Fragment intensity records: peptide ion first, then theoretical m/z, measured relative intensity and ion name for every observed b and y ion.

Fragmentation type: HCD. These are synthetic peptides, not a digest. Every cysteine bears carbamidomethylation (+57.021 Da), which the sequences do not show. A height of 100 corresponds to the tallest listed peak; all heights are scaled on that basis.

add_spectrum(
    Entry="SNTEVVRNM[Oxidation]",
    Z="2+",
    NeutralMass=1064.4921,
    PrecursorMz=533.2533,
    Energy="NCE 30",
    mass=[202.082,280.096,303.130,317.671,432.173,432.716,436.197,531.241,535.266,634.334,763.377,786.410,864.424],
    I=[72,13,24,4,12,8,55,6,91,100,69,5,67],
    annotation=["b2","y2","b3","y5++","b4","y7++","y3","b5","y4","y5","y6","b7","y7"]
)

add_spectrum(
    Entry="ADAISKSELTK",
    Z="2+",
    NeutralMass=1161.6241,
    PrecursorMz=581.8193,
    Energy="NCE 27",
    mass=[147.113,187.071,248.160,258.108,361.245,371.193,396.727,453.269,458.225,488.787,490.287,546.301,577.319,586.320,673.352,705.414,792.446,802.394,905.530,915.478,976.567,1016.526],
    I=[17,13,15,58,7,12,6,21,3,100,4,30,19,2,2,17,94,6,20,9,10,7],
    annotation=["y1","b2","y2","b3","y3","b4","y7++","y8++","b5","y9++","y4","y10++","y5","b6","b7","y6","y7","b8","y8","b9","y9","b10"]
)

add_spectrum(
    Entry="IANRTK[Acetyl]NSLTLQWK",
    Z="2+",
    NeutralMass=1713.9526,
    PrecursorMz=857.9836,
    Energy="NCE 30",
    mass=[147.113,185.128,333.192,455.272,461.251,464.254,520.796,556.320,571.320,574.335,627.862,675.382,691.891,726.426,765.923,784.931,801.442,840.469,875.499,927.501,989.541,1040.585,1141.632,1159.647,1254.716,1260.695,1382.775,1568.854],
    I=[26,2,100,9,24,7,7,2,24,17,4,17,9,8,3,12,6,20,3,10,3,27,32,4,50,2,77,12],
    annotation=["y1","b2","y2","b4","y3","b8++","b9++","b5","b10++","y4","b11++","y5","b12++","b6","y12++","b13++","y13++","b7","y7","b8","y8","b9","b10","y9","b11","y10","b12","b13"]
)

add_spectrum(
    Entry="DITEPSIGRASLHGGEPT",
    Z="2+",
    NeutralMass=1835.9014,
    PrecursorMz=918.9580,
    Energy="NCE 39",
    mass=[120.066,217.118,229.118,330.166,459.209,597.263,689.360,689.857,717.870,746.381,797.379,969.500,1081.538,1127.569,1194.623,1240.653,1281.655,1377.712,1378.707,1491.755,1507.750,1608.798,1620.798],
    I=[6,100,63,26,5,11,1,2,2,2,1,3,9,7,6,8,5,3,34,2,3,3,3],
    annotation=["y1","y2","b2","b3","b4","y6","b13++","y14++","b14++","b15++","y8","b9","y11","b11","y12","b12","y13","b13","y14","b15","y15","y16","b16"]
)

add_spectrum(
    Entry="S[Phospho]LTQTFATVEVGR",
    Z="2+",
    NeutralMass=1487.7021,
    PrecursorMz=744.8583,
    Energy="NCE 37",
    mass=[175.119,232.140,281.090,331.209,382.137,460.251,559.320,660.367,731.405,878.473,979.521,1107.579,1208.627],
    I=[16,20,9,33,7,29,25,54,80,97,100,36,8],
    annotation=["y1","y2","b2","y3","b3","y4","y5","y6","y7","y8","y9","y10","y11"]
)

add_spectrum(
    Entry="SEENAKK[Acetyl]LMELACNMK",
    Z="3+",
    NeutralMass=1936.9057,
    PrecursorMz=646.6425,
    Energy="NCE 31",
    mass=[147.113,217.082,346.124,392.196,415.206,471.748,531.205,552.227,623.264,659.299,704.361,736.348,739.880,796.901,829.405,861.423,865.391,942.489,996.431,1073.530,1109.515,1202.572,1279.621],
    I=[34,69,9,25,8,21,9,60,100,10,22,77,18,12,60,45,89,45,76,11,36,8,20],
    annotation=["y1","b2","b3","y3","b7++","b8++","b5","y4","y5","b6","y11++","y6","y12++","y13++","b7","y14++","y7","b8","y8","b9","y9","b10","y10"]
)